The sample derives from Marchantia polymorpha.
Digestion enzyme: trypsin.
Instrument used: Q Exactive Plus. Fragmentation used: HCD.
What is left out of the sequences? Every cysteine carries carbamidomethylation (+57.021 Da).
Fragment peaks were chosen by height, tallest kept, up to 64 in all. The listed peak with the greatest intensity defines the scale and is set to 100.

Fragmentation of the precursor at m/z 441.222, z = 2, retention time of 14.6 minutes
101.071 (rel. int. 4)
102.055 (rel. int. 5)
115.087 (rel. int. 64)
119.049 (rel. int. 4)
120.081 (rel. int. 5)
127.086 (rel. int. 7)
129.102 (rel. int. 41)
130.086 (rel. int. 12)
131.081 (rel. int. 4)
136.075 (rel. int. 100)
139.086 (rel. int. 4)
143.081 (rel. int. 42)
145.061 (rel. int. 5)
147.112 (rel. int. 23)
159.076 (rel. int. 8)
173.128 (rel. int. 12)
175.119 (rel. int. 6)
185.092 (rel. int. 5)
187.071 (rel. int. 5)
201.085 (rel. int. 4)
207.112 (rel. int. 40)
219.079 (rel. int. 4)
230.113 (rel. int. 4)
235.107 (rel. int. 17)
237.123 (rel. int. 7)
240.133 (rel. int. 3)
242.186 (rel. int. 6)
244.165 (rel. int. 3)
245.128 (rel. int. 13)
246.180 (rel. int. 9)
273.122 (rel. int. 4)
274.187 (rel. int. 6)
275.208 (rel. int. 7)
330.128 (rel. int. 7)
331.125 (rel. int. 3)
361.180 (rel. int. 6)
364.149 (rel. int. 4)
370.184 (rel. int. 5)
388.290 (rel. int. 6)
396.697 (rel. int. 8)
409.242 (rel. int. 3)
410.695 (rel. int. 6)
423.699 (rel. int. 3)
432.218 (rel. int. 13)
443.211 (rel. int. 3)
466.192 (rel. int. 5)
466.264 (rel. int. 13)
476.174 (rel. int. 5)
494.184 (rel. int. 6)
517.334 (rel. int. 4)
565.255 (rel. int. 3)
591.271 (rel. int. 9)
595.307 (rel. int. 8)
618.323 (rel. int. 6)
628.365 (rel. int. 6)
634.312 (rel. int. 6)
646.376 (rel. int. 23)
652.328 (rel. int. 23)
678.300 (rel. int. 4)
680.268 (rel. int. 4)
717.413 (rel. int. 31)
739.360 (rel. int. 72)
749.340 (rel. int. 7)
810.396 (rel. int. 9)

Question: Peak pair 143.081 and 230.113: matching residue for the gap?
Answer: Gap 87.032: serine (S), residue mass 87.032.

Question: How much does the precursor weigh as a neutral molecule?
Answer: Neutral mass = 2 × (m/z − 1.00728) = 880.429 Da.

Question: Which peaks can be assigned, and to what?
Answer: y1 = 147.11, y2 = 246.18, y3 = 409.24, y4 = 466.26, y5 = 595.31, y6 = 652.33, y7 = 739.36, y7^2+ = 370.18, y8 = 810.40, b2 = 143.08, b3 = 230.11, y1-H2O = 129.10, y1-NH3 = 130.09, y6-H2O = 634.31, y7-H2O^2+ = 361.18, y8-H2O^2+ = 396.70, a2 = 115.09, precursor-H2O^2+ = 432.22, internal-AS-CO = 131.08, internal-SG = 145.06, internal-AS = 159.08, internal-GE = 187.07, internal-SGEG = 331.13, imm. E = 102.06, imm. Y = 136.08

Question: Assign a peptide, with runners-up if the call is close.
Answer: AASGEGYVK
Estimated probability: 99%
Also possible: -
Another precursor seems to contribute: YAEELKK, charge 2, m/z 440.74; its peaks: b2 = 235.11, y2 = 275.21, b3 = 364.15, y3 = 388.29, y4 = 517.33, y5 = 646.38, y6 = 717.41